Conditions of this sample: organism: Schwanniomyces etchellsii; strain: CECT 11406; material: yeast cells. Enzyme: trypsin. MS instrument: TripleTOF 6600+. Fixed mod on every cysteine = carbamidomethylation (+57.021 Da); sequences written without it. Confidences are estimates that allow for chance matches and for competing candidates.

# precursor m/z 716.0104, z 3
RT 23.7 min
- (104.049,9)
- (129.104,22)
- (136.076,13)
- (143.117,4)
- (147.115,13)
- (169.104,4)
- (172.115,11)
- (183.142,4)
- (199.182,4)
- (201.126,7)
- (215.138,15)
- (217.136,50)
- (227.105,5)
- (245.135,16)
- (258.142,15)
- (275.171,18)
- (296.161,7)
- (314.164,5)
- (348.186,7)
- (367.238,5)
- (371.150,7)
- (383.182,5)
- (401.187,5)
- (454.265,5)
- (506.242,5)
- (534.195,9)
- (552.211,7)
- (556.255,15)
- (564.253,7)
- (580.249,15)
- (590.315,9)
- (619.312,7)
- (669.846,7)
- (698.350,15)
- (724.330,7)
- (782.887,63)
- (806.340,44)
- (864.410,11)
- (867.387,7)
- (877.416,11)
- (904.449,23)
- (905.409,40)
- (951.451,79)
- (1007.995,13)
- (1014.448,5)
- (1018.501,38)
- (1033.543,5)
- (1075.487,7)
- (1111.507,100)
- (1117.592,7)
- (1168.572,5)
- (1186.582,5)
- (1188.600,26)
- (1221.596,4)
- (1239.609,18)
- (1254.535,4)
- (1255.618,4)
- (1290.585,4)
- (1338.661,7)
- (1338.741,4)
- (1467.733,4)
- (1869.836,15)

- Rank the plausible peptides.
  1. MLSSYPEVKPFFNESDQK (very high, 99%)

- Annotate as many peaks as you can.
  129.104 y1-H2O+
136.076 Y immonium
147.115 y1+
201.126 internal LS
217.136 a2+
227.105 internal PE
245.135 b2+
258.142 y2-NH3+
275.171 y2+
401.187 b4-H2O+
454.265 internal PEVK
506.242 internal PFFN
556.255 y9++
564.253 b5-H2O+
669.846 y11++
782.887 y13++
864.410 y14++
867.387 y7+
951.451 y16++
1007.995 y17++
1014.448 y8+
1018.501 b9-NH3+
1111.507 y9+
1221.596 y10-H2O+
1239.609 y10+
1338.661 y11+
1467.733 y12+